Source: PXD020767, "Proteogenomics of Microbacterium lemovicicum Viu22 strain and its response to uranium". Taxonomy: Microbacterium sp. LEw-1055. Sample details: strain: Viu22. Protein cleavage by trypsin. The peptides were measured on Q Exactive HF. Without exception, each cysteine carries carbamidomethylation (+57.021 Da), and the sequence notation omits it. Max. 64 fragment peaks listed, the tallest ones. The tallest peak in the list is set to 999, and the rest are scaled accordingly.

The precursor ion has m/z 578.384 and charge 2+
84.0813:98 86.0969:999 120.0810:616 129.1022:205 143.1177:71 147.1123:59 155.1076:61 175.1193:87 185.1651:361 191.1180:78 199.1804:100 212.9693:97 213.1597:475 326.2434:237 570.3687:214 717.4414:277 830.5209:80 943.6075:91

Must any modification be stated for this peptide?
No, none.

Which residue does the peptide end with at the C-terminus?
R, that is, arginine.

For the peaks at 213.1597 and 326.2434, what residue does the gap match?
Peak-to-peak difference 113.0837; matches leucine or isoleucine (L/I), residue mass 113.0841.

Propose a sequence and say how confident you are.
IVLIFPLKGR
Match confidence: 0.99

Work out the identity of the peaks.
Imm-K-NH3 (84.0813), Imm-L/I (86.0969), Imm-F (120.0810), y1 (175.1193), a2 (185.1651), b2 (213.1597), b3 (326.2434), y5 (570.3687), y6 (717.4414), y7 (830.5209), y8 (943.6075)

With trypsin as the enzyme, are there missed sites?
It contains 1, located after K8.

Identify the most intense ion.
Identity of m/z 86.0969: Imm-L/I - the immonium ion of leucine or isoleucine.

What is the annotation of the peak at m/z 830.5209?
What appears at m/z 830.5209 is y7, namely the last 7 residues (IFPLKGR), charge 1+.

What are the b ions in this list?
b2 and b3.